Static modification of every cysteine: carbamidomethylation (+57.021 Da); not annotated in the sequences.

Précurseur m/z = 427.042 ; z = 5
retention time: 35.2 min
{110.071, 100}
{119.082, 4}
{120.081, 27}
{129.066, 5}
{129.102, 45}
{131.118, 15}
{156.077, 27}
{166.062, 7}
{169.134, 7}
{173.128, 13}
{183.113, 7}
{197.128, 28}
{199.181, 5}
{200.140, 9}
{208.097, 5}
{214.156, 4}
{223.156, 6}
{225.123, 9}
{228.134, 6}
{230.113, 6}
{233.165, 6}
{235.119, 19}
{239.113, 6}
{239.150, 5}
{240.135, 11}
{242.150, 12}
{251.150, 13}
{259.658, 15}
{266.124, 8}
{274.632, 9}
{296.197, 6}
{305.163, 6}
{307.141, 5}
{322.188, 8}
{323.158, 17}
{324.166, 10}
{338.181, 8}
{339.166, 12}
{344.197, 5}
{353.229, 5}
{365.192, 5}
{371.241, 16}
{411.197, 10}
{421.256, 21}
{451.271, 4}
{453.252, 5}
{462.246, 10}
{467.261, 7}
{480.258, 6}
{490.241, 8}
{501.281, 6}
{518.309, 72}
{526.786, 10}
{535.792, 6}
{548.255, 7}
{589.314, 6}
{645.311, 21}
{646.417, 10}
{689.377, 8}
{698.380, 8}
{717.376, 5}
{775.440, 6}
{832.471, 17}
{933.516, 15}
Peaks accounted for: 110.071: imm. H; 518.309: y4; 197.128: internal PV; 120.081: imm. F; 421.256: y3; 832.471: y7; 259.658: y4^2; 933.516: y8; 251.150: internal LH; 242.150: b2; 526.786: y9-18^2; 200.140: internal LN-28; 225.123: b2-17; 266.124: internal HQ; 322.188: y2; 698.380: y12-17^2; 467.261: y8^2; 169.134: internal PV-28; 228.134: internal LN; 535.792: y9^2; 305.163: y2-17; 239.113: internal HT; 480.258: internal LHQT; 501.281: y4-17; 223.156: internal LH-28; 230.113: internal QT; 775.440: y6; 365.192: internal NLH; 353.229: internal PVR; 214.156: a2; 451.271: b4-18
Ranking:
  LQLNLHQTLHTGEKPVRF, probability 90%
Chemical formula: C96H155N29O26
Intensity explained: 57%
Bond coverage: 8 of 17
Order taken from the database: L1-Q2, L3-L9, E13-K14, R17-F18

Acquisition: The sample: run type: standard. Fragment ions were generated by HCD. The sample consists of synthetic peptides.